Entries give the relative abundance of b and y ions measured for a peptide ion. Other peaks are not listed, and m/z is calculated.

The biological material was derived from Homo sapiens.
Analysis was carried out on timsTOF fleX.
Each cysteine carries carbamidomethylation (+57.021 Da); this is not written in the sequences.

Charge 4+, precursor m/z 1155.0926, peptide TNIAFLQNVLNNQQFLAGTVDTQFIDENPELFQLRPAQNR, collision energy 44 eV
686.378=34 [y11++]
856.447=18 [y14++]
902.473=50 [b8+]
913.961=100 [y15++]
970.503=61 [y16++]
1001.541=50 [b9+]
1044.037=55 [y17++]
1108.066=34 [y18++]
1114.625=66 [b10+]
1158.590=43 [y19++]
1265.638=45 [y21++]
1371.749=56 [y11+]

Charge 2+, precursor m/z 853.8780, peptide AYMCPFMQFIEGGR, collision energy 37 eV
901.341=98 [b7+]
937.456=100 [y8+]
1029.399=44 [b8+]
1084.524=84 [y9+]
1181.577=52 [y10+]

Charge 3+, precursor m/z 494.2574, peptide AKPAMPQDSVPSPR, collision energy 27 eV
557.271=64 [y10++]
596.323=100 [b6+]
757.384=52 [y7+]
839.408=21 [b8+]
885.442=63 [y8+]
926.440=29 [b9+]
982.495=85 [y9+]
1025.508=100 [b10+]
1113.536=31 [y10+]

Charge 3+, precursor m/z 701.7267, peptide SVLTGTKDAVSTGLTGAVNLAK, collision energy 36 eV
530.288=33 [b11++]
687.404=43 [b7+]
773.452=17 [y8+]
851.970=81 [y18++]
873.468=14 [b9+]
886.536=68 [y9+]
902.494=74 [y19++]
943.515=76 [b20++]
943.557=64 [y10+]
959.036=69 [y20++]
972.536=53 [b10+]
1044.605=39 [y11+]
1059.568=56 [b11+]
1131.637=100 [y12+]

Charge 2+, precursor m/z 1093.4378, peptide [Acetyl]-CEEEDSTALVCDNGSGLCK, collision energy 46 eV
893.283=42 [b7+]
964.320=43 [b8+]
1010.403=100 [y9+]
1077.404=55 [b9+]
1109.471=38 [y10+]
1176.473=10 [b10+]

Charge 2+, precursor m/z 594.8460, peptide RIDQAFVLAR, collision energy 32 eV
731.383=100 [b6+]
830.452=27 [b7+]
919.500=27 [y8+]
943.536=64 [b8+]
1014.573=59 [b9+]
1032.584=25 [y9+]